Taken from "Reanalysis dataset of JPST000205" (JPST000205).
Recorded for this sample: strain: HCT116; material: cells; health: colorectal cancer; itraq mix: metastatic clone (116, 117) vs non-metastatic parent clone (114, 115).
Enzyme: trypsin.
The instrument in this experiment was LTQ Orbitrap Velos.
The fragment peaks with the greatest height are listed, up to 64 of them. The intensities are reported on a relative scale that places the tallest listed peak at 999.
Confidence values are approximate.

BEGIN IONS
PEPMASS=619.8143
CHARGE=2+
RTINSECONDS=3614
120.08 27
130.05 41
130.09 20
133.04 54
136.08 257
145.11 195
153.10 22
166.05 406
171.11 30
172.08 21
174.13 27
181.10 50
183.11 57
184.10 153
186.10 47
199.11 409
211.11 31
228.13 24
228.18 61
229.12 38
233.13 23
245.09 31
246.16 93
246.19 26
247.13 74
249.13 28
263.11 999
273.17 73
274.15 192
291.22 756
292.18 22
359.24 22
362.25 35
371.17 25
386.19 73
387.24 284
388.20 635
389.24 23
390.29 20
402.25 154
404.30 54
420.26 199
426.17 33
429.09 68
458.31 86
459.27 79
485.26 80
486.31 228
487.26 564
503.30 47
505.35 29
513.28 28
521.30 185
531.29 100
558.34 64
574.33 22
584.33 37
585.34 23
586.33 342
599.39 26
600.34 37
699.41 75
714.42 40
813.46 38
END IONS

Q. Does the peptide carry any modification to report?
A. Modified: yes (an iTRAQ 4-plex tag on the N-terminus and oxidation on M9).

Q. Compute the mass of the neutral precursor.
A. 1237.614 Da. Working: subtract the proton mass 1.00728 from the m/z, then multiply by 2.

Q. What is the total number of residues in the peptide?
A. Its length is 9 residues.

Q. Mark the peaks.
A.
  166.05 y1
  263.11 y2
  426.17 y3
  273.17 b1
  388.20 b2
  487.26 b3
  586.33 b4
  699.41 b5
  813.46 b6
  199.11 y2-CH4SO
  245.09 y2-H2O
  371.17 b2-NH3
  459.27 a3
  558.34 a4
  228.13 int. LN
  136.08 Imm-Y
  145.11 cleaved tag

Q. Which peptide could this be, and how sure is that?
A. {"[+144.1021]-QDVVLNYPM[+15.9949]": "99%"}